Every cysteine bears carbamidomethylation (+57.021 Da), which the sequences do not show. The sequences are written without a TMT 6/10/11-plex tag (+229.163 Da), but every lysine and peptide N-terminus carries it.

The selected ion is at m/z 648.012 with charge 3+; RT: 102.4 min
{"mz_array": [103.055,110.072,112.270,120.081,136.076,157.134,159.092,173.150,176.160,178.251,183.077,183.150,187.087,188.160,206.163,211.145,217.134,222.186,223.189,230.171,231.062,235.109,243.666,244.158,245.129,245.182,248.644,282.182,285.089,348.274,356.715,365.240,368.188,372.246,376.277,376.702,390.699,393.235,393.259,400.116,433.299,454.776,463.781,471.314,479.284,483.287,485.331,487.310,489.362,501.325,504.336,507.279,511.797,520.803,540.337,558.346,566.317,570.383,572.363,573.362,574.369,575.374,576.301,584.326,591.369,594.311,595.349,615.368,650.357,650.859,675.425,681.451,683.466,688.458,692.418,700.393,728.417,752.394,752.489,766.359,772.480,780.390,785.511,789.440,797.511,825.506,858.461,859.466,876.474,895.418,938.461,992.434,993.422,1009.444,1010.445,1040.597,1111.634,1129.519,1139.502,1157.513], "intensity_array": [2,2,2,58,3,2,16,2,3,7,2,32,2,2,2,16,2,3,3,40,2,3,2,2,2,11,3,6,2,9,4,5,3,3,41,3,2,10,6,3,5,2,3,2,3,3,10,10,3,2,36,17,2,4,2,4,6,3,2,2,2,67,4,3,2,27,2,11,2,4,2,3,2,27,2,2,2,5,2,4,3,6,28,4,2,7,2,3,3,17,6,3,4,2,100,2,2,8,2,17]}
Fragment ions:
m/z 376.277: y1 +K
m/z 504.336: y2 +Q
m/z 575.374: y3 +A
m/z 688.458: y4 +L
m/z 785.511: y5 +P
m/z 393.259: y5++
m/z 393.235: b1 +Y
m/z 507.279: b2 +N
m/z 594.311: b3 +S
m/z 780.390: b4 +W
m/z 895.418: b5 +D
m/z 1010.445: b6 +D
m/z 1157.513: b7 +F
m/z 487.310: y2-NH3
m/z 244.158: y2-NH3++
m/z 558.346: y3-NH3
m/z 576.301: b3-H2O
m/z 992.434: b6-H2O
m/z 993.422: b6-NH3
m/z 1139.502: b7-H2O
m/z 365.240: a1
m/z 479.284: a2
m/z 566.317: a3
m/z 752.394: a4
m/z 1129.519: a7
m/z 183.150: PL-CO internal
m/z 211.145: PL internal
m/z 217.134: FP-CO internal
m/z 231.062: DD internal
m/z 245.129: FP internal
m/z 282.182: PLA internal
m/z 120.081: immonium F
m/z 136.076: immonium Y
m/z 159.092: immonium W
m/z 230.171: cleaved tag
Proposed peptide: YNSWDDFPLAQK (prob. 99%)
PTMs: only the fixed ones | Explained intensity: 76% | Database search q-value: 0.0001 | From protein: Beta-lactamase domain protein (Dhaf_1013, B8FYI6) | Location: 276-287 | Residues whose order the peaks leave open: none

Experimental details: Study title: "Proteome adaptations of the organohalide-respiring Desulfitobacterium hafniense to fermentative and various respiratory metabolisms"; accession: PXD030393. The origin of the sample is Desulfitobacterium hafniense DCB-2. The sample: strain: DCB-2; material: cells; extract: OFF-Gel peptide fraction; fraction: 01. The proteins had been digested by trypsin. Acquisition details: instrument Orbitrap Fusion Lumos, fragmentation HCD.